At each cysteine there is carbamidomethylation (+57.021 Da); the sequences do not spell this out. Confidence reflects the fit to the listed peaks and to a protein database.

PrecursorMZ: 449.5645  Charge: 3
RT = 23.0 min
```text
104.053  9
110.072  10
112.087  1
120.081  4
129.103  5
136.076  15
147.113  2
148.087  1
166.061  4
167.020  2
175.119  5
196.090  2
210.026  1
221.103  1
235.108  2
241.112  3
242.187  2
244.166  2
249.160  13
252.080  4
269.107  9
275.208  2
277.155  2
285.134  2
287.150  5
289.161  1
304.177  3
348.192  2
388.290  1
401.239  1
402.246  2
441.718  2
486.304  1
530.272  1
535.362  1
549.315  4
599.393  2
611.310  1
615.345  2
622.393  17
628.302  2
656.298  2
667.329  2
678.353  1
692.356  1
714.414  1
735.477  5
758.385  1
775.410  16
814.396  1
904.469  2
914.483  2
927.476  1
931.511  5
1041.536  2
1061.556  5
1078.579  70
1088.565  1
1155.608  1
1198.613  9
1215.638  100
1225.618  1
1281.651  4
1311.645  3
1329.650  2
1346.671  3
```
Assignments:
175.119 → y1 +R
289.161 → y2 +N
402.246 → y3 +L
549.315 → y4 +F
678.353 → y5 +E
775.410 → y6 +P
931.511 → y7 +R
1078.579 → y8 +F
1215.638 → y9 +H
269.107 → b2 +MH
758.385 → y6-NH3
914.483 → y7-NH3
1061.556 → y8-NH3
1198.613 → y9-NH3
241.112 → a2
1346.671 → precursor
285.134 → internal HF
304.177 → internal FR
530.272 → internal FRPE
104.053 → immonium M
110.072 → immonium H
112.087 → immonium R-NH3
120.081 → immonium F
Ranked matches: {"MHFRPEFLNR": "99%"}
Modifications: none | Elemental formula: C61H91N19O14S | Monoisotopic mass: 1345.6714 Da | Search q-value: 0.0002 | Precursor neutral mass: 1345.672 Da | Order not fixed by the main ion series: none

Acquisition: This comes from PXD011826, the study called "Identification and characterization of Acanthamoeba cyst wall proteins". The sample is from Acanthamoeba castellanii str. Neff. Sample details: strain: Neff; material: purified mature cyst walls. Digest: trypsin.